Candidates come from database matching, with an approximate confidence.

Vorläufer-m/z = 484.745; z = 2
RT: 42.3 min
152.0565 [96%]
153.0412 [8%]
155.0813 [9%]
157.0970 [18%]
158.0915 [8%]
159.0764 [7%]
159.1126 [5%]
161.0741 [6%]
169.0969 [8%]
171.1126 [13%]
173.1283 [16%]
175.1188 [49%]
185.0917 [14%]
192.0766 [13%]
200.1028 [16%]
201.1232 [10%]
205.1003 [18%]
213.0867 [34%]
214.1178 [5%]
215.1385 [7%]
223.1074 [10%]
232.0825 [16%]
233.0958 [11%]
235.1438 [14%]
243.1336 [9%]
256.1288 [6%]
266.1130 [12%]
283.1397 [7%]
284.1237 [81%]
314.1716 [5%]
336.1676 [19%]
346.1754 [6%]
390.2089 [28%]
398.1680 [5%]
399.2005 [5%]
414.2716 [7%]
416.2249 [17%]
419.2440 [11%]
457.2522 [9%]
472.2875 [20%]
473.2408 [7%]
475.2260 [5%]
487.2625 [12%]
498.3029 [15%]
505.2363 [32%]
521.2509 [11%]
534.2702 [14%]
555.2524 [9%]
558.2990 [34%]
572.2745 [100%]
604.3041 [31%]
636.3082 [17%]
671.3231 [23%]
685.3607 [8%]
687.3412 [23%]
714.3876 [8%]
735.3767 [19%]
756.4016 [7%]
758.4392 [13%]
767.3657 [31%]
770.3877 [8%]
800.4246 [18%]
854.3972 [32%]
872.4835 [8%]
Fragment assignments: y1 175.1188, y4 475.2260, y5 572.2745, y6 685.3607, y7 756.4016, b2 213.0867, b3 284.1237, y1-17 158.0915, y5-17 555.2524, b3-18 266.1130, a2 185.0917, a3 256.1288, int. PGQ 283.1397, int. PGQD 398.1680
Proposed sequence: DPAIPGQDR - confident, 99%
Chemical formula: C40H65N13O15
Calculated mass: 967.4723 Da
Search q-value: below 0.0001
Protein match: 2,4-dienoyl-CoA reductase (fadH, Q5LMH7)
Residues: 470-478
Species: Ruegeria pomeroyi

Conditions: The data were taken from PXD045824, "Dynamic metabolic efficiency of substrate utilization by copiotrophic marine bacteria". Organisms in this study: Alteromonas macleodii and Ruegeria pomeroyi DSS-3. The protease here was trypsin. Instrument | Orbitrap Fusion.